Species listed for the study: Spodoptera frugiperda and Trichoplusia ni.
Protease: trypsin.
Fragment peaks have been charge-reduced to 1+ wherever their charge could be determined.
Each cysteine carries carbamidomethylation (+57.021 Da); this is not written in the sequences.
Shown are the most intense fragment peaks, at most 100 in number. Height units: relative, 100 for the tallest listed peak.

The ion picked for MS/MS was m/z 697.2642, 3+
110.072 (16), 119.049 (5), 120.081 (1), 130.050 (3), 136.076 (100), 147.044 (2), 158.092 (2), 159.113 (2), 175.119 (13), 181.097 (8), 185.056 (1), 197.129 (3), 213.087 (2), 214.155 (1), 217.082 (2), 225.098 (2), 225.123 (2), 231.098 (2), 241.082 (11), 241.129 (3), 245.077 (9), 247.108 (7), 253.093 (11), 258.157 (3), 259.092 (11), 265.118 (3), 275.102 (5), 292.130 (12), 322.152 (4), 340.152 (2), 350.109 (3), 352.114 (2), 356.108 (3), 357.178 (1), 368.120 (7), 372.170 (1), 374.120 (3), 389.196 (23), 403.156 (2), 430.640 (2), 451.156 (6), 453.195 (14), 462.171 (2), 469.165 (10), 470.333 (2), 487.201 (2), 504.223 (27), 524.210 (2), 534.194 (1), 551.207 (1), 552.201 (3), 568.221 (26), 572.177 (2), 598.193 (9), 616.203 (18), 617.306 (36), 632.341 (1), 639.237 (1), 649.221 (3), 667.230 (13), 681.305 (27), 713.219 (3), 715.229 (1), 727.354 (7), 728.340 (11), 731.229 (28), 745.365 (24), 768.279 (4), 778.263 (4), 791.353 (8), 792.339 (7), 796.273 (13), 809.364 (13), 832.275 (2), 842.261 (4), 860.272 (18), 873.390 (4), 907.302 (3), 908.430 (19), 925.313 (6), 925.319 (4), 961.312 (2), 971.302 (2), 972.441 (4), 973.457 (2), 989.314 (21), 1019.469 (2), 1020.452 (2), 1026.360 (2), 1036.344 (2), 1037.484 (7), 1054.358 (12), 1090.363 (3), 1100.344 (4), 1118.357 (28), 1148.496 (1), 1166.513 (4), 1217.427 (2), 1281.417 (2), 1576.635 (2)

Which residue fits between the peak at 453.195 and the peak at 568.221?
For a gap of 115.026, the match is aspartate (D), with residue mass 115.027.

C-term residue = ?
R = arginine.

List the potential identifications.
1) HDDTM[Oxidation]DEEEYQLDMM[Oxidation]R (strong)
2) HDDTM[Oxidation]DEEEYQLDM[Oxidation]MR (very weak)
Same sequence; the site is what is uncertain.

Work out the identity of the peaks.
immonium H (110.072), immonium Y (136.076), y1-NH3+ (158.092), y1+ (175.119), int. DT (217.082), a2+ (225.098), int. EE-CO (231.098), int. EE-H2O (241.082), int. DE (245.077), b2+ (253.093), y2-CH4SO+ (258.157), int. EE (259.092), int. YQ (292.130), y2+ (322.152), b3-H2O+ (350.109), int. DEE-H2O (356.108), int. QLD (357.178), b3+ (368.120), int. DEE (374.120), y3-CH4SO+ (389.196), b7++ (430.640), b4-H2O+ (451.156), y3+ (453.195), b4+ (469.165), y4-CH4SO+ (504.223), b5-CH4SO+ (552.201), y4+ (568.221), b5-H2O+ (598.193), b5+ (616.203), y5-CH4SO+ (617.306), b6-CH4SO+ (667.230), y5+ (681.305), b6-H2O+ (713.219), b6+ (731.229), y6-CH4SO+ (745.365), y6-H2O+ (791.353), y6-NH3+ (792.339), b7-CH4SO+ (796.273), y6+ (809.364), a7+ (832.275), b7-H2O+ (842.261), b7+ (860.272), y7-CH4SO+ (908.430), b8-CH4SO+ (925.319), b8-H2O+ (971.302), b8+ (989.314), b9-CH4SO+ (1054.358), a9+ (1090.363), b9-H2O+ (1100.344), b9+ (1118.357), y9-CH4SO+ (1166.513), b10-CH4SO+ (1217.427), b10+ (1281.417)

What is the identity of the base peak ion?
The peak at m/z 136.076 is immonium Y: the immonium ion of tyrosine.